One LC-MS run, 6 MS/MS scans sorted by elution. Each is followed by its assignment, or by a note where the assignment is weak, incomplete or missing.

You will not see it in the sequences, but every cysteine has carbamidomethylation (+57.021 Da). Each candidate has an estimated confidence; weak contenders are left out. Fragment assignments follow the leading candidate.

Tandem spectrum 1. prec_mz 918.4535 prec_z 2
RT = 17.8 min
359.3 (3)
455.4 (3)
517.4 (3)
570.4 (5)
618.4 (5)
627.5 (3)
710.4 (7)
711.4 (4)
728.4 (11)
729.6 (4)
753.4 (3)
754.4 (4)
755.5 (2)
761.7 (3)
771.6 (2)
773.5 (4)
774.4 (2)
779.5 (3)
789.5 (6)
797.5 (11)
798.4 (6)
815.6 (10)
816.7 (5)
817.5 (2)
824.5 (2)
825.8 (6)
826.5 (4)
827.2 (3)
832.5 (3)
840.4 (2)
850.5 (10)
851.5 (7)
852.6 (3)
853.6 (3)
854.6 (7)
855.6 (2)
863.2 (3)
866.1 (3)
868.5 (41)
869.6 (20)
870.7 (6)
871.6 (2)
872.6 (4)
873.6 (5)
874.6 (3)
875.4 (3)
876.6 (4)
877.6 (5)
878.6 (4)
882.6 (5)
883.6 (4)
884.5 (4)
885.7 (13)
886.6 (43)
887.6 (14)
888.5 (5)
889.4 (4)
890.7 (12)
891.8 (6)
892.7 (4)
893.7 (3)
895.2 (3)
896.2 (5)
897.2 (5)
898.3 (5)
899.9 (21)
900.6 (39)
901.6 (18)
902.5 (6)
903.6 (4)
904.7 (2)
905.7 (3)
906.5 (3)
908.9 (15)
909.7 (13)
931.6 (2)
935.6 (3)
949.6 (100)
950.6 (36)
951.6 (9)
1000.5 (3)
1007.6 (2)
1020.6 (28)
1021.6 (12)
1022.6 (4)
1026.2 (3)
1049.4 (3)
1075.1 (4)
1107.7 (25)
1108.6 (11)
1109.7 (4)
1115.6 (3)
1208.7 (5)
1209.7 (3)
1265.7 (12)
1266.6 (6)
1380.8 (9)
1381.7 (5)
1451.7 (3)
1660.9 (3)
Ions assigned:
| m/z | ion |
|---|---|
| 359.3 | y3 |
| 455.4 | b5 |
| 517.4 | y5 |
| 570.4 | b6 |
| 618.4 | y6 |
| 627.5 | b7 |
| 710.4 | b8-H2O |
| 728.4 | b8 |
| 729.6 | b8 iso1 |
| 797.5 | b9-H2O |
| 815.6 | b9 |
| 816.7 | b9 iso1 |
| 852.6 | y8 |
| 868.5 | b10-H2O |
| 869.6 | b10-H2O iso1 |
| 886.6 | b10 |
| 887.6 | b10 iso1 |
| 908.9 | p-H2O++ |
| 931.6 | y9-H2O |
| 949.6 | y9 |
| 950.6 | y9 iso1 |
| 1020.6 | y10 |
| 1021.6 | y10 iso1 |
| 1107.7 | y11 |
| 1108.6 | y11 iso1 |
| 1208.7 | y12 |
| 1209.7 | y12 iso1 |
| 1265.7 | y13 |
| 1266.6 | y13 iso1 |
| 1380.8 | y14 |
| 1381.7 | y14 iso1 |
| 1451.7 | y15 |
| 1660.9 | b18 |
Matches:
  ALQAADGTSAPSM(+15.99)TSAALR at M+1, 98%

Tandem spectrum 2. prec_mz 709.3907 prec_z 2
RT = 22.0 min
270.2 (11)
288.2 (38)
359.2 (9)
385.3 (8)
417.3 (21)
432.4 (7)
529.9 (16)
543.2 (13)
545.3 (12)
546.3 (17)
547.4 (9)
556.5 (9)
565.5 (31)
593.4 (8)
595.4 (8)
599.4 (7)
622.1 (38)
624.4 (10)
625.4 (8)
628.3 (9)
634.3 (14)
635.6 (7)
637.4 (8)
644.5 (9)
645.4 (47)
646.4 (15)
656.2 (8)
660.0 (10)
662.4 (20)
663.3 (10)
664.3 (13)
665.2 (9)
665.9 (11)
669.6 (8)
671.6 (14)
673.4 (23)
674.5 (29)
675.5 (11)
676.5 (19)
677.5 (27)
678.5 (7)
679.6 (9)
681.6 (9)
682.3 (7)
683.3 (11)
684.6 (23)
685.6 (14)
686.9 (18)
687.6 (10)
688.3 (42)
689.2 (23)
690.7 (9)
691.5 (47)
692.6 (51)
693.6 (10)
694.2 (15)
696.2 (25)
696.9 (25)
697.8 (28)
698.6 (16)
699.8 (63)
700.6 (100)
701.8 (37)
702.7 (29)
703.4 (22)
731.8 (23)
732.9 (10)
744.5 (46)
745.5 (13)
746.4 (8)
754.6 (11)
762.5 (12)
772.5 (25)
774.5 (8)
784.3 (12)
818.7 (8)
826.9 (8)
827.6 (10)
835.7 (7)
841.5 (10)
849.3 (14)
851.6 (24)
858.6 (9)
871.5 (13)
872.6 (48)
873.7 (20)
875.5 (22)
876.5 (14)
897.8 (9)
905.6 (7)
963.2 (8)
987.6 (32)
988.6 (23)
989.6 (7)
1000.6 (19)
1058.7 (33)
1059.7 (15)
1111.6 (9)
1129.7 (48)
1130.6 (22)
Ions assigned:
| m/z | ion |
|---|---|
| 270.2 | b3-H2O |
| 288.2 | y2 or b3 |
| 359.2 | b4 |
| 417.3 | y3 |
| 529.9 | y9++ |
| 545.3 | b6 |
| 546.3 | y4 |
| 565.5 | y10++ or b11++ |
| 622.1 | y11++ or b12++ |
| 628.3 | y5-NH3 |
| 645.4 | y5 |
| 646.4 | y5 iso1 |
| 673.4 | b7 |
| 699.8 | p-H2O++ |
| 744.5 | y6 |
| 745.5 | y6 iso1 |
| 772.5 | b8 |
| 871.5 | b9 |
| 872.6 | y7 |
| 873.7 | y7 iso1 |
| 987.6 | y8 |
| 988.6 | y8 iso1 |
| 1000.6 | b10 |
| 1058.7 | y9 |
| 1059.7 | y9 iso1 |
| 1111.6 | b11-H2O or y10-H2O |
| 1129.7 | y10 |
| 1130.6 | y10 iso1 |
Matches:
  SSLAADKVVEEIR at M+1, 99%

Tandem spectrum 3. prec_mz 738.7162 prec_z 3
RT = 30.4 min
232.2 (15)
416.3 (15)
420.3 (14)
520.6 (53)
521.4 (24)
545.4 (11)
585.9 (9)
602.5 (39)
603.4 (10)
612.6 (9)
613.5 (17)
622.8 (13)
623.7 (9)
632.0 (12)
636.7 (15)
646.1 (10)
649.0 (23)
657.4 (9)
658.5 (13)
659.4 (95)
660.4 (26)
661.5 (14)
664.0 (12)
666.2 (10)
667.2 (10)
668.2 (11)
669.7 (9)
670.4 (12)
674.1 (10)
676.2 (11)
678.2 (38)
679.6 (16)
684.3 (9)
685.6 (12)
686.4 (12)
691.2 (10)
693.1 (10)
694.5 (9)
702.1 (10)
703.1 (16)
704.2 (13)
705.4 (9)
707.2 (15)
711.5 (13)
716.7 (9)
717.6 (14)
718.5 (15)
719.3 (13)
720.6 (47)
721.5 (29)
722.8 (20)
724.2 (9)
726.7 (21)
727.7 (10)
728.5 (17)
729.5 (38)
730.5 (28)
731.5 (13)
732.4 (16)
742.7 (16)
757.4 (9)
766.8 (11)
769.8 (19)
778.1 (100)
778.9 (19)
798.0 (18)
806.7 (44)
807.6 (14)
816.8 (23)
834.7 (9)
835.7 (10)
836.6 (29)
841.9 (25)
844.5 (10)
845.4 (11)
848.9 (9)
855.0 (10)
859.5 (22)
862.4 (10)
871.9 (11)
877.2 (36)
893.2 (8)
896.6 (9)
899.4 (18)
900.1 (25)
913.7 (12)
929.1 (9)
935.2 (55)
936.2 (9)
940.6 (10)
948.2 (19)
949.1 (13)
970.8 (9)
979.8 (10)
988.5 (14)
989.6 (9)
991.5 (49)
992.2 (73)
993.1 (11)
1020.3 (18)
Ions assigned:
| m/z | ion |
|---|---|
| 232.2 | y2 |
| 416.3 | y4 |
| 545.4 | y5 |
| 602.5 | y6 |
| 603.4 | y6 iso1 |
| 613.5 | b12++ |
| 659.4 | y7 |
| 660.4 | y7 iso1 |
| 678.2 | b13++ |
| 728.5 | b7 |
| 742.7 | b14++ |
| 778.1 | b15++ |
| 806.7 | b16++ |
| 836.6 | y16++ |
| 859.5 | y9 |
| 929.1 | y18++ |
| 935.2 | b19++ |
| 979.8 | y19++ |
| 988.5 | y10 |
| 989.6 | y10 iso1 |
| 991.5 | b20++ |
| 1020.3 | b21++ |
Matches:
  AAITNAWGKVNVEEAGGEALGR at M+1, 99%

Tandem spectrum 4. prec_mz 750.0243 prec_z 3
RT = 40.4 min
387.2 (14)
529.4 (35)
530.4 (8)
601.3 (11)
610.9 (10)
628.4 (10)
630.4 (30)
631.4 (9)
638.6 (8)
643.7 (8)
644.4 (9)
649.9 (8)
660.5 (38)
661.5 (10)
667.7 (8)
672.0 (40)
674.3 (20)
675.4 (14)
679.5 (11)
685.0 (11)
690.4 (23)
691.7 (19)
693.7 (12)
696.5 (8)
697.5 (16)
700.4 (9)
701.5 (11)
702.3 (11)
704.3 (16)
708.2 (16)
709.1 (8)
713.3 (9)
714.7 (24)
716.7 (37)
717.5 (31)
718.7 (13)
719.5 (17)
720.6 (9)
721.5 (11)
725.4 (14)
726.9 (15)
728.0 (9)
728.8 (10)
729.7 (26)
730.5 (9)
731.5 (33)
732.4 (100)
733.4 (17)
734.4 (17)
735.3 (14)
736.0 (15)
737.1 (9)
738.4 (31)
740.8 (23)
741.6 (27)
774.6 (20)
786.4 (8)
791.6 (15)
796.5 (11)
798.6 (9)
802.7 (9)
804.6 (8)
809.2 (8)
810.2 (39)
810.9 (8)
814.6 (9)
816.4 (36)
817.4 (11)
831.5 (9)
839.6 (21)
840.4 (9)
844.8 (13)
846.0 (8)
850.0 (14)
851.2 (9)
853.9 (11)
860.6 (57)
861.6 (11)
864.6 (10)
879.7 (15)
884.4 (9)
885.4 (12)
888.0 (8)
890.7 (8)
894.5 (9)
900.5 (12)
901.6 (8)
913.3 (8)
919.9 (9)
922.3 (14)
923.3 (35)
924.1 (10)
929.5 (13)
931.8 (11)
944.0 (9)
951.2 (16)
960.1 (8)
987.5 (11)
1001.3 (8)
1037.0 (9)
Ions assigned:
| m/z | ion |
|---|---|
| 387.2 | b4 |
| 529.4 | y4 |
| 530.4 | y4 iso1 |
| 610.9 | b11++ |
| 630.4 | y5 |
| 631.4 | y5 iso1 |
| 660.5 | b12++ |
| 672.0 | y11++ |
| 700.4 | y12++ |
| 701.5 | y6 |
| 716.7 | b13++ |
| 774.6 | b14++ |
| 810.2 | b15++ |
| 816.4 | y7 |
| 817.4 | y7 iso1 |
| 839.6 | y14++ |
| 860.6 | b16++ |
| 929.5 | y8 |
| 931.8 | y16++ |
| 960.1 | y17++ |
Matches:
  TDLGPSYN(+0.98)GWQVLDATPQER, 90%

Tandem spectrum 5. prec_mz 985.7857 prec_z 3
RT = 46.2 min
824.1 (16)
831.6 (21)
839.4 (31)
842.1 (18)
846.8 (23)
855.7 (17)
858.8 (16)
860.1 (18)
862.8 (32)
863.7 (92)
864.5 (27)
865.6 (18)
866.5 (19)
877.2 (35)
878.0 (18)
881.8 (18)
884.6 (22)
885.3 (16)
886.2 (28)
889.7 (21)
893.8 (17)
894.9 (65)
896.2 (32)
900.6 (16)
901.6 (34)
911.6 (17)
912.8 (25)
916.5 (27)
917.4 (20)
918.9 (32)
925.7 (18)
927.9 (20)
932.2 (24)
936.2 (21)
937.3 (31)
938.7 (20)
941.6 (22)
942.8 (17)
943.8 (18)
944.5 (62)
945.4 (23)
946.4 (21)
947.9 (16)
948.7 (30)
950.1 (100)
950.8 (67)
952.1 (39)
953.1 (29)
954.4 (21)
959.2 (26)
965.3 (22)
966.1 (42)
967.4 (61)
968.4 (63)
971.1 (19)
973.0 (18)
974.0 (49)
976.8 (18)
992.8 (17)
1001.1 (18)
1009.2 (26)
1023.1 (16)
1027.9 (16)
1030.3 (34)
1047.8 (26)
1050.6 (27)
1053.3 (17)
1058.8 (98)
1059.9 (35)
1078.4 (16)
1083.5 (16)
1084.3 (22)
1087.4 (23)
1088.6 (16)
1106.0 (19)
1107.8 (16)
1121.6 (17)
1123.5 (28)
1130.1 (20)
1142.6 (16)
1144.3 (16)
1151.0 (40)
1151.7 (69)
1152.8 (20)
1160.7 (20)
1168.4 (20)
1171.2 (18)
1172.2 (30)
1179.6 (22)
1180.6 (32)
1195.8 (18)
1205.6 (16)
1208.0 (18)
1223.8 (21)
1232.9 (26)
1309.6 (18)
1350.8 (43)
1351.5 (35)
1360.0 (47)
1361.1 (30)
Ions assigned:
| m/z | ion |
|---|---|
| 824.1 | b13++ |
| 831.6 | b7 |
| 839.4 | y8 |
| 916.5 | b15++ or a8 |
| 944.5 | b8 |
| 945.4 | b8 iso1 |
| 952.1 | b16++ |
| 1009.2 | b17++ |
| 1058.8 | b18++ or b9 |
| 1123.5 | y11 |
| 1360.0 | b24++ |
Matches:
  VSPDRIYINYYDM(+15.99)NAANVGWNGSTFA at M+1, 65%

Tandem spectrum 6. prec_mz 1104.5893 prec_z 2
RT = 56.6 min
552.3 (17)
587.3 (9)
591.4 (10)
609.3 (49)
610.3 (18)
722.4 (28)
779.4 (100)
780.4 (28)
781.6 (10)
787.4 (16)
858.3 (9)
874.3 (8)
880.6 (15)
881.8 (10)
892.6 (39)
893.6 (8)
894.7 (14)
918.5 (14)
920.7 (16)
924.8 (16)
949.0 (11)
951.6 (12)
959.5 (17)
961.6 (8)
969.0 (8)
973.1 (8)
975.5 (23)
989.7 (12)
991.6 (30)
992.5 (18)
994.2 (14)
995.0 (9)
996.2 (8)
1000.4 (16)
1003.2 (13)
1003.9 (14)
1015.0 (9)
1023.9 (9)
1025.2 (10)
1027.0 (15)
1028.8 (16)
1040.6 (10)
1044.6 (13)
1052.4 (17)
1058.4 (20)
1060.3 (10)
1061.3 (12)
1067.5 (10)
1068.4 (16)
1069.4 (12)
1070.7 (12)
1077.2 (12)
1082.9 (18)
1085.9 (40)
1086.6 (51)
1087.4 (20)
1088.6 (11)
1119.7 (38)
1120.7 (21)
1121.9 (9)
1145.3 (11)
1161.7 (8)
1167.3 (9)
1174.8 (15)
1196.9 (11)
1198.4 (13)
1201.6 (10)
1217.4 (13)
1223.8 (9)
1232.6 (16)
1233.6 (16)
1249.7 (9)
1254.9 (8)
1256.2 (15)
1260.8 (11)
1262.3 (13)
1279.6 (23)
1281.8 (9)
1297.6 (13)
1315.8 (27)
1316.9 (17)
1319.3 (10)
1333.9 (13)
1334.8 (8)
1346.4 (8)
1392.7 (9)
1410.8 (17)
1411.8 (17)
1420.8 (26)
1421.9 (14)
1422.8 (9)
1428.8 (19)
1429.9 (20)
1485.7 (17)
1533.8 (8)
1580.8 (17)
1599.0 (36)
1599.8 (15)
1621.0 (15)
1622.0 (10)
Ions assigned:
| m/z | ion |
|---|---|
| 552.3 | y4 |
| 587.3 | b5 |
| 591.4 | y5-H2O |
| 609.3 | y5 |
| 610.3 | y5 iso1 |
| 722.4 | y6 |
| 779.4 | y7 |
| 780.4 | y7 iso1 |
| 787.4 | b7 |
| 874.3 | b8 |
| 892.6 | y8 |
| 893.6 | y8 iso1 |
| 961.6 | y18++ |
| 975.5 | b9 |
| 991.6 | y9 |
| 992.5 | y9 iso1 |
| 1119.7 | y10 |
| 1120.7 | y10 iso1 |
| 1315.8 | b12 |
| 1316.9 | b12 iso1 |
| 1333.9 | y12 |
| 1334.8 | y12 iso1 |
| 1410.8 | b13-H2O |
| 1411.8 | b13-NH3 |
| 1420.8 | y13 |
| 1421.9 | y13 iso1 |
| 1428.8 | b13 |
| 1429.9 | b13 iso1 |
| 1533.8 | y14 |
| 1599.0 | b15 |
| 1599.8 | b15 iso1 |
| 1621.0 | y15 |
| 1622.0 | y15 iso1 |
Matches:
  VWDSVSLSTLQVIGLGTFER at M+1, 99%

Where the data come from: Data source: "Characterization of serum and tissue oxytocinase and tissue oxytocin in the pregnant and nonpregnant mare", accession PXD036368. The sample material stems from Equus caballus. Cleaved with trypsin. Run on Orbitrap Fusion. Expect fragment mass errors of up to 0.5 m/z.